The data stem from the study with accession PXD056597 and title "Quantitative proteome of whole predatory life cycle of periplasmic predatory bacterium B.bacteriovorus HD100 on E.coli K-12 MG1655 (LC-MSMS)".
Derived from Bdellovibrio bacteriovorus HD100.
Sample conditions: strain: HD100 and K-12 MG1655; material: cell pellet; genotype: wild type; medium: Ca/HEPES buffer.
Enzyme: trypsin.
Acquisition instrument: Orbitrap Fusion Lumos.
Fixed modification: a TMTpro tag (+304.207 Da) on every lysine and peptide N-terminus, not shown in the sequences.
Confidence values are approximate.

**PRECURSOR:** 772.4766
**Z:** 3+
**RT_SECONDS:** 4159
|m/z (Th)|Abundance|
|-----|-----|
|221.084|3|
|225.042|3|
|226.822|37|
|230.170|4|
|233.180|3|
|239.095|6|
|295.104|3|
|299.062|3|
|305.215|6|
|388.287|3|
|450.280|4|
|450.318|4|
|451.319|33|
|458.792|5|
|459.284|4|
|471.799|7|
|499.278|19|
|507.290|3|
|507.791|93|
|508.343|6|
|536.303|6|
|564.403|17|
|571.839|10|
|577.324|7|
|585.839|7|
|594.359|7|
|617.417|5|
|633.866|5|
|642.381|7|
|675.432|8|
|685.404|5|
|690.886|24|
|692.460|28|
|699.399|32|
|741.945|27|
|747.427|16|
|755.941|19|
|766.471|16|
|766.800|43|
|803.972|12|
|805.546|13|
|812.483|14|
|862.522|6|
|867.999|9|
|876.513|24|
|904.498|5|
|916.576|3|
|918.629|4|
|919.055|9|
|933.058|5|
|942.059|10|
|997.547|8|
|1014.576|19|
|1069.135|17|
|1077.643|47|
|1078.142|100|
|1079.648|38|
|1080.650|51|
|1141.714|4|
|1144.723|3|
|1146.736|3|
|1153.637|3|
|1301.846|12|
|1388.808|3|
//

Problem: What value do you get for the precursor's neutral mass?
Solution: The value is 2314.408 Da, the product of (m/z − 1.00728) and 3.

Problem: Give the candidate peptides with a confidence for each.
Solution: RRPANDGVINLIQIK
Posterior probability: 0.99

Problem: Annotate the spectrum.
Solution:
cleaved tag	305.215
b5^2+	450.280
y1	451.319
b6-NH3^2+	499.278
b6^2+	507.791
b7^2+	536.303
y2	564.403
b8-NH3^2+	577.324
b8^2+	585.839
b2	617.417
b9-NH3^2+	633.866
b9^2+	642.381
y3-NH3	675.432
b10-NH3^2+	690.886
y3	692.460
b10^2+	699.399
b11-NH3^2+	747.427
b11^2+	755.941
precursor-H2O^3+	766.471
precursor-NH3^3+	766.800
b12-NH3^2+	803.972
y4	805.546
b12^2+	812.483
b13-NH3^2+	867.999
b13^2+	876.513
y5	918.629
y14-H2O^2+	919.055
b14^2+	933.058
b6-NH3	997.547
b6	1014.576
b8-NH3	1153.637
y9	1301.846

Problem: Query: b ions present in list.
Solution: b2, b5, b6, b7, b8, b9, b10, b11, b12, b13 and b14.

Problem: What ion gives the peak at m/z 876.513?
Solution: You are looking at b13^2+ at m/z 876.513, which corresponds to the first 13 residues (RRPANDGVINLIQ), charge 2+.

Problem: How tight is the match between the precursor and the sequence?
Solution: With a calculated m/z of 772.4771, the error comes to -0.6 ppm.

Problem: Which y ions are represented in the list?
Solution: y1, y2, y3, y4, y5 and y9.